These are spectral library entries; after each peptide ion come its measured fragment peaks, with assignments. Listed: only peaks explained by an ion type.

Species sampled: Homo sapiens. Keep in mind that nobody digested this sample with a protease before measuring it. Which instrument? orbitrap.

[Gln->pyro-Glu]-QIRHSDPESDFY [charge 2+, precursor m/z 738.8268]
110.072 51 imm(H)
120.081 533 imm(F)
136.076 128 imm(Y)
182.082 108 y1
199.108 24 int. PE-CO
203.066 12 int. SD
217.081 12 int. ES
227.103 74 int. PE
235.108 57 int. DF-CO
263.103 37 int. DF
314.136 40 int. PES
329.150 133 y2
350.134 29 int. SDF
360.675 37 b6^2
381.224 33 b3
429.164 202 int. SDPE
518.283 57 b4
576.228 23 int. PESDF
605.317 38 b5
702.333 15 b6-H2O
703.322 45 b6-NH3
720.343 999 b6
757.309 38 y6
918.444 34 a8
946.438 158 b8
1015.453 12 b9-H2O
1148.502 721 b10
1295.568 27 b11
ID confidence: near certain, 99%